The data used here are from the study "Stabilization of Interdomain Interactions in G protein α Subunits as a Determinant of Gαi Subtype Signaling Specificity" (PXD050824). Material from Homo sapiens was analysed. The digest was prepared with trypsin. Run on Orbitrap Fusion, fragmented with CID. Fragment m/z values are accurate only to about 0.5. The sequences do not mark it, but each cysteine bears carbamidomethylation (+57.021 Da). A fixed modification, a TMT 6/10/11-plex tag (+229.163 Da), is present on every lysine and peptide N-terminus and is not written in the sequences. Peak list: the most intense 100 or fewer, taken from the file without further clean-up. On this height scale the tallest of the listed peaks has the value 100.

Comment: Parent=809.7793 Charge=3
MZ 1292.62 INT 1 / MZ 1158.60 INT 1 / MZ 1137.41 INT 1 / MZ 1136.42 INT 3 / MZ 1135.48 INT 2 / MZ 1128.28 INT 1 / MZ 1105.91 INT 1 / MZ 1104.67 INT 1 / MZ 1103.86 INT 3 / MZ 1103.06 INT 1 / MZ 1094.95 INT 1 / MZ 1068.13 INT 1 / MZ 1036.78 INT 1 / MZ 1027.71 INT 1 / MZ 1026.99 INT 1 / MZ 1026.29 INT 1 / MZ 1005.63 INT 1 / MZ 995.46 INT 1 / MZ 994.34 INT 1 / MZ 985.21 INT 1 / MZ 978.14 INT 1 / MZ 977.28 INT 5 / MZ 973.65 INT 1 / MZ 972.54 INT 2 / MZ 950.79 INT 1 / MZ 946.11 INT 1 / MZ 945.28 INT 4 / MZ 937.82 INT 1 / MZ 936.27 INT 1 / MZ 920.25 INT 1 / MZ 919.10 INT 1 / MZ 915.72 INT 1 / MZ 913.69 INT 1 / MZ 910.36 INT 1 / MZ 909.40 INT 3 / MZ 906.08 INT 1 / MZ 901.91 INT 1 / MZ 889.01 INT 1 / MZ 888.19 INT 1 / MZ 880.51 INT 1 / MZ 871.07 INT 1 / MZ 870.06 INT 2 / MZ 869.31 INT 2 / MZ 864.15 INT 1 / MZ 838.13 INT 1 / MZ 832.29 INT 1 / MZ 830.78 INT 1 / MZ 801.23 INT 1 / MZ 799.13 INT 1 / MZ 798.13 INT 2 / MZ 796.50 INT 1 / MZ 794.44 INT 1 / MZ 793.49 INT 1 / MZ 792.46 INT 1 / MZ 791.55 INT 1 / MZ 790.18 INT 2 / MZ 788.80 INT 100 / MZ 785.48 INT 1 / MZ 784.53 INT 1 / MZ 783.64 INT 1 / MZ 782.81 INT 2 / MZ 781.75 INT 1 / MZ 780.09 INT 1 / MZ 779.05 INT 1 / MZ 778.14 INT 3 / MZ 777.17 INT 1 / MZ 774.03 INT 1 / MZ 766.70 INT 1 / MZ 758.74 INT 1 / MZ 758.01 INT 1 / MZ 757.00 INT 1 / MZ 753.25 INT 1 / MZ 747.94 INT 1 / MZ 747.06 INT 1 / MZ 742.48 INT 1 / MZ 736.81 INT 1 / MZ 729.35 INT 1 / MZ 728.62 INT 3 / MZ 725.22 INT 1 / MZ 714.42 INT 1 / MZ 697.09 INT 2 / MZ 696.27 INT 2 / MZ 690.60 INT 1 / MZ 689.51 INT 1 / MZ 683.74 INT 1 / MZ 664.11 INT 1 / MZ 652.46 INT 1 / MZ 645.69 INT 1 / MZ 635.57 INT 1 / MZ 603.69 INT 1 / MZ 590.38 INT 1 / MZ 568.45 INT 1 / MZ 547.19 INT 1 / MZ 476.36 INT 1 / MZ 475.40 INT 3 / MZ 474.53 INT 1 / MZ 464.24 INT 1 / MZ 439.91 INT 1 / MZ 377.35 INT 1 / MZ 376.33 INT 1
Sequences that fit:
1) FSM[Oxidation]PGFKGEGPEVDVK (prob. 0.90)
Modifications: oxidation on M3
Monoisotopic mass: 2426.3124 Da
Matched intensity: 10%
From protein: Neuroblast differentiation-associated protein AHNAK (AHNAK, Q09666)
Position in protein: 1390-1405
Taxon: Homo sapiens
Neutral mass: 2426.316 Da
Stretches of unproven order: F1-M3, P4-E9, G10-E12, V13-D14, V15-K16
What each peak is:
- 475.40: y_2
- 972.54: y_7
- 909.40: y_13^2
- 728.62: b_9^2
- 870.06: b_12^2
- 977.28: b_14^2
- 476.36: y_2 13C
- 973.65: y_7 13C